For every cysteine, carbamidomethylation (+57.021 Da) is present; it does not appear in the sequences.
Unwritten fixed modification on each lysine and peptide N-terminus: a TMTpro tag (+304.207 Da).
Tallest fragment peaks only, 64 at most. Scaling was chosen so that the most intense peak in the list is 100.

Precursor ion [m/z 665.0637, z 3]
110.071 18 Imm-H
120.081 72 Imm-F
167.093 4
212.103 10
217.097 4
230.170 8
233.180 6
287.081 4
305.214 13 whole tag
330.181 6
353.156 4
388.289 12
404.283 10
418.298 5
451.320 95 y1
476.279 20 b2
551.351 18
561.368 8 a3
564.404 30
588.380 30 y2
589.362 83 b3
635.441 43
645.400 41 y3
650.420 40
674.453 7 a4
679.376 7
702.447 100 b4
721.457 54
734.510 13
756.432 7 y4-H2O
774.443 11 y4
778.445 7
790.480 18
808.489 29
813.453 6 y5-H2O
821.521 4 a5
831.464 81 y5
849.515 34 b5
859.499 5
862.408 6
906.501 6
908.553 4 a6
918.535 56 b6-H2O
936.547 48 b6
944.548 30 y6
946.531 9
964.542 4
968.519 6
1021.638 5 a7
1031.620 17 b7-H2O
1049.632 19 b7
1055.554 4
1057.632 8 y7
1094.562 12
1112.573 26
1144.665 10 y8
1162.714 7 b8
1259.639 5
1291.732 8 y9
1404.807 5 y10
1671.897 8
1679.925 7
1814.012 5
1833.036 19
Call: GNLLFSLIGEGHK
Assignment confidence: 99%
Formula: C79[13C]14H151N19[15N]4O24; Intensity explained: 65%; Backbone bonds with an ion: 11 of 12; Protein's organism: Rattus norvegicus; Order not shown by the fragments: G1-N2
Likely also present: VFVASCSGFVAIK, charge 3, m/z 665.05; its peaks: b2 551.351, y2 564.404, y3 635.441, b3 650.420, b4 721.457, y4 734.510, b5 808.489, b6 968.519, b7 1055.554, b8 1112.573, b9 1259.639

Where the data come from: Biological source: Rattus norvegicus. Sample conditions: material: hippocampus; time: aged (70 weeks old at start); tmt mix: ethanol gavage and water gavage rats; fraction: 22. Digestion enzyme: trypsin. The instrument in this experiment was Q Exactive HF.